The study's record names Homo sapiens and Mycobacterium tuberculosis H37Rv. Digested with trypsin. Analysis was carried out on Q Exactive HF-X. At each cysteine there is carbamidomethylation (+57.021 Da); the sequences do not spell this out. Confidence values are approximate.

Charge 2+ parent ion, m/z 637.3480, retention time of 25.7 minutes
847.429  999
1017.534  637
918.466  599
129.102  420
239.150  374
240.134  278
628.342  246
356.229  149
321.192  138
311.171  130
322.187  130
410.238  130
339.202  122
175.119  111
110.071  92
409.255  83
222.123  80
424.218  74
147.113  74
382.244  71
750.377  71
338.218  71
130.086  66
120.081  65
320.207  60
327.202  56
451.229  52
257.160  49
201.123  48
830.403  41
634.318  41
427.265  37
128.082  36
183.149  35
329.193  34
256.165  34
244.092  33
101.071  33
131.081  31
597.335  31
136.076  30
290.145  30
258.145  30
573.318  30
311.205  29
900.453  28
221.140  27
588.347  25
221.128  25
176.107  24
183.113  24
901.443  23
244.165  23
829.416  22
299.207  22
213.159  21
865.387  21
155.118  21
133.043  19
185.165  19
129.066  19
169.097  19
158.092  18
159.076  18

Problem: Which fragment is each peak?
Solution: y_1 175.12, y_2 322.19, y_3 451.23, y_6 750.38, y_7 847.43, y_7^2 424.22, y_8 918.47, y_9 1017.53, y_10^2 573.32, b_2 257.16, b_3 356.23, b_4 427.27, y_1-NH3 158.09, y_7-H2O 829.42, y_7-NH3 830.40, y_8-H2O 900.45, y_8-NH3 901.44, b_2-H2O 239.15, b_2-NH3 240.13, b_3-H2O 338.22, b_3-NH3 339.20, b_4-H2O 409.26, b_4-NH3 410.24, a_1 101.07, precursor-H2O^2 628.34, AP internal 169.10, KVA internal 299.21, F immonium 120.08

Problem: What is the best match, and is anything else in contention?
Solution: QKVAPLGEEFR
ID confidence: very strong, 99%

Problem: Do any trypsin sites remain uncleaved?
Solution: Cleavage was missed after K2, for a total of 1.